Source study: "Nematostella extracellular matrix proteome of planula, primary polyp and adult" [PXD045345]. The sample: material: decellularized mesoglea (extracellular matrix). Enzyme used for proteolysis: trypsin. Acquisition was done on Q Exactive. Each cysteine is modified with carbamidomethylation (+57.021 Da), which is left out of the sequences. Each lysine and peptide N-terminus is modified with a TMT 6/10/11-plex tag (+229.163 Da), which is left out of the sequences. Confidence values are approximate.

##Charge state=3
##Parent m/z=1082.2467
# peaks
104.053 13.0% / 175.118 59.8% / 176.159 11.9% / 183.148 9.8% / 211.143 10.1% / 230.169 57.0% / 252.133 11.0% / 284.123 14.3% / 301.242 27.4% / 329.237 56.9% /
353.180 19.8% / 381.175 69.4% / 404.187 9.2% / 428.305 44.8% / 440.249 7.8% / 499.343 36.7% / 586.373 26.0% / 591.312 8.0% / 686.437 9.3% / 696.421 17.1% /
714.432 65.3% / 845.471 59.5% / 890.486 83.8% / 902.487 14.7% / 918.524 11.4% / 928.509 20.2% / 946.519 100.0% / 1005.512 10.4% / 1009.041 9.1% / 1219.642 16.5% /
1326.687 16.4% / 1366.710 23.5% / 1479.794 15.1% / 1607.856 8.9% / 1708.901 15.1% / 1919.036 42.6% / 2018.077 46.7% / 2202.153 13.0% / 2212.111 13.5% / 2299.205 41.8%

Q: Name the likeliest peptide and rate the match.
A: {"VVASQMTPPGEPLTQLFLTDKENDR": "confident"}

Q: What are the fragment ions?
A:
  946.52 b7
  890.49 y5
  381.18 internal-PPGE
  714.43 b5
  175.12 y1
  845.47 b6
  230.17 tag ion
  329.24 b1
  428.31 b2
  1919.04 y14
  2299.21 y18
  499.34 b3
  301.24 a1
  586.37 b4
  1366.71 y9
  928.51 b7-H2O
  353.18 internal-TPPG
  696.42 b5-H2O
  1219.64 y8
  1326.69 b11
  1708.90 y12
  1479.79 y10
  902.49 y13-H2O++
  284.12 internal-PGE
  104.05 immonium M
  2202.15 y17
  918.52 a7
  252.13 internal-PPG
  1005.51 y6
  211.14 internal-PL
  183.15 internal-PL-CO
  686.44 a5
  404.19 y3
  1607.86 y11
  591.31 internal-PPGEPL
  440.25 internal-PLTQ

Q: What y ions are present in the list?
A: y1, y3, y5, y6, y8, y9, y10, y11, y12, y14, y17 and y18.

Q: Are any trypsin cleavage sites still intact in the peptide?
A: Missed sites: 1, after K21.

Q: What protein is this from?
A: PH domain-containing protein (NEMVEDRAFT_v1g6605, A7TAW8), residues 94 to 118.

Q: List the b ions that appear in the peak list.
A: b1, b2, b3, b4, b5, b6, b7 and b11.